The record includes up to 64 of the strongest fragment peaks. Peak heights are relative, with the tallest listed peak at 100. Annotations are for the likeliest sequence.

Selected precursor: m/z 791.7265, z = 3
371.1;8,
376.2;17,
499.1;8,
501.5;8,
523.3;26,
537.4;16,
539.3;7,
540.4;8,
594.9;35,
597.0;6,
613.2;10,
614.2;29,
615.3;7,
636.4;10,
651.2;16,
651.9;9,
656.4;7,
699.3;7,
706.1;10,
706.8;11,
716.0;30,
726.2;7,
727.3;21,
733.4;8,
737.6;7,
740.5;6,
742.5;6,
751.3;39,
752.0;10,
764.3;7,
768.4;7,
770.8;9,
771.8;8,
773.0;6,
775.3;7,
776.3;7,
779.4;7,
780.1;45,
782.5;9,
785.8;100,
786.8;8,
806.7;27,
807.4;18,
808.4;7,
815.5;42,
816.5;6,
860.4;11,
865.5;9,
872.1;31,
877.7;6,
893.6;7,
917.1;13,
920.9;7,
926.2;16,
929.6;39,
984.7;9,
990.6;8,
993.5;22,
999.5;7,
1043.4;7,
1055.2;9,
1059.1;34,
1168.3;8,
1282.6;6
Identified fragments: 376.2 y1 +K(tmt), 523.3 y2 +F, 636.4 y3 +I, 865.5 y5 +ND, 594.9 y8^2 +DAH, 716.0 y10^2 +EI, 815.5 y12^2 +QA, 872.1 y13^2 +I, 929.6 y14^2 +D, 993.5 y15^2 +Q, 1059.1 y16^2 +M, 999.5 b17^2, 733.4 y4-H2O, 742.5 y11-H2O^2, 371.1 b3-NH3, 499.1 b4-NH3, 613.2 b5-H2O, 726.2 b6-H2O, 727.3 b6-NH3, 860.4 b15-H2O^2, 917.1 b16-H2O^2, 990.6 b17-H2O^2, 501.5 y11^3 or y6^2, 614.2 b5-NH3 or y14-H2O^3, 651.2 y9^2 or b11^2, 706.8 y10-H2O^2 or y16^3, 751.3 y4 or y11^2, 926.2 b8-NH3 or b16^2, 785.8 prec-H2O^3
Assignment: QQMQDIQAEIDAHNDIFK(tmt) [high, 99%]
Monoisotopic mass: 2372.1633 Da
Mass error: -2.4 ppm
Explained intensity: 65%
Bond coverage: 11 of 17
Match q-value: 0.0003
From protein: Utrophin (UTRN, P46939)
Residues: 2490-2507
Taxon: Homo sapiens
Measured neutral mass: 2372.158 Da

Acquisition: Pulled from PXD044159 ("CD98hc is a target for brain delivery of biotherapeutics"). Species of origin: Homo sapiens. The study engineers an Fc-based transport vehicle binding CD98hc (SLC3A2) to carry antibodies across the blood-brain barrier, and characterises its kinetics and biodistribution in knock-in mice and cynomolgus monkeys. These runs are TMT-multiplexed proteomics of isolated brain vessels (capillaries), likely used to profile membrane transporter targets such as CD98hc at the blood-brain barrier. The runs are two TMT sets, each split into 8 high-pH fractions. Brain capillaries lysed in DDM buffer, sonicated, reduced/alkylated, TCA-precipitated, LysC/trypsin digested, TMT 10-plex labelled, pooled, high-pH reversed-phase fractionated into 8 fractions; LC-MS2/MS3 on Orbitrap Fusion. The proteins were cleaved with trypsin. The peptide ions were fragmented by CID; the mass spectrometer was Orbitrap Fusion. Fragment m/z values are accurate only to about 0.5.